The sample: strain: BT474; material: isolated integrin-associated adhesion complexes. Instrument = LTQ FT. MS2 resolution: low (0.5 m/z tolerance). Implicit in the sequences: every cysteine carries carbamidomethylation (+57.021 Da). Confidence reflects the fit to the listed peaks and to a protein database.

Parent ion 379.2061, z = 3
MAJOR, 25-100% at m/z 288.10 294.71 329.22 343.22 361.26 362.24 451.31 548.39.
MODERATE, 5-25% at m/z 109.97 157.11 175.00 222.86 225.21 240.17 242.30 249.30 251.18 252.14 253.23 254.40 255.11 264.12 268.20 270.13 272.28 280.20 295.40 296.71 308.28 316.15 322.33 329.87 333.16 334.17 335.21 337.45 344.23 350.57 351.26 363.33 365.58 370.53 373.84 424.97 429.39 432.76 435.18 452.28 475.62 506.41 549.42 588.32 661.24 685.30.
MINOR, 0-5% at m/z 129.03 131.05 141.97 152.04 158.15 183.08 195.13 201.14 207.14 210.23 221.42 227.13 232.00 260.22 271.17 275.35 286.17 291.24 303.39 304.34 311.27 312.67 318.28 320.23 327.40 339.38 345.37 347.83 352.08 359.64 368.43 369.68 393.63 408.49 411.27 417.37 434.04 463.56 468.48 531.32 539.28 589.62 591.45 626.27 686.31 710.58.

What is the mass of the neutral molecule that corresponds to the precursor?
The calculation (m/z − 1.00728) × 3 returns 1134.596 Da.

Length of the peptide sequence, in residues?
Its length is 8 residues.

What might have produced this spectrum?
RDYLHYIR, 90%; alternatively HP(ox)TVPHLYR, 5%
The evidence is split between these peptides.

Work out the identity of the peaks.
y1 +R (175.00), y2 +I (288.10), y3 +Y (451.31), y4 +H (588.32), y4^2 (294.71), y5^2 +L (351.26), y6^2 +Y (432.76), b2 +RD (272.28), b3 +Y (435.18), b4 +L (548.39), b5 +H (685.30), b5^2 (343.22), b6^2 +Y (424.97), y1-H2O (157.11), y2-H2O (270.13), imm. H (109.97), y3 M+1 (452.28), b4 M+1 (549.42), b5 M+1 (686.31)

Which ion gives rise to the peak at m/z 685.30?
The m/z 685.30 peak is b5, meaning the first 5 residues (RDYLH), charge 1+.

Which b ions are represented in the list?
b2, b3, b4, b5 and b6.

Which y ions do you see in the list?
y1, y2, y3, y4, y5 and y6.